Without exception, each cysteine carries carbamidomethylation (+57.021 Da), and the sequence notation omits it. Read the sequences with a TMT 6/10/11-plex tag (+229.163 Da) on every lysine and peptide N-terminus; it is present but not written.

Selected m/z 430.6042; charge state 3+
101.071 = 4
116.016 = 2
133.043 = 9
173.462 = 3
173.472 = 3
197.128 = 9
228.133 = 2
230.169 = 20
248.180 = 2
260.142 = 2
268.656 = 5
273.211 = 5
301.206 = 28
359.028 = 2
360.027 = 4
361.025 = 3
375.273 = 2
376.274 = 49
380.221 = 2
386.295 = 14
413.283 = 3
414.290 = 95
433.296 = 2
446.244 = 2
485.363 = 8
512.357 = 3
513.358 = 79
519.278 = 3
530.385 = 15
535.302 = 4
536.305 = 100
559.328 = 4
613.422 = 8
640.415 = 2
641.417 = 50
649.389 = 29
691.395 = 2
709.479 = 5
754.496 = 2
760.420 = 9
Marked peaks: 376.274 [y1 +K] | 536.305 [y2 +C] | 268.656 [y2^2] | 649.389 [y3 +I] | 301.206 [b1 +A] | 414.290 [b2 +I] | 513.358 [b3 +V] | 641.417 [b4 +Q] | 754.496 [b5 +I] | 519.278 [y2-NH3] | 260.142 [y2-NH3^2] | 760.420 [y4-NH3] | 273.211 [a1] | 386.295 [a2] | 485.363 [a3] | 613.422 [a4] | 228.133 [internal VQ] | 101.071 [imm Q] | 133.043 [imm C(cam)] | 230.169 [tag ion]
Candidates, best first:
1) AIVQICK, 99%
Mods: only the fixed ones
Theoretical neutral mass: 1288.7943 Da
Share of listed intensity explained: 88%
Bonds covered: 6 of 6
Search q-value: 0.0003
Order not fixed by the main ion series: none

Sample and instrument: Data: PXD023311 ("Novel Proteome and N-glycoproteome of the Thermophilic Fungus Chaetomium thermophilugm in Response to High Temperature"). The sample analysed here came from Thermochaetoides thermophila. Conditions of this sample: strain: CGMCC 3.17990; material: mycelium; medium: CCM medium; time: 3 days growth; temperature: 30, 50 and 55 °C mixed in one TMT set; fraction: 7. Protease used: trypsin. The spectra come from Q Exactive Plus, and fragmentation was by HCD.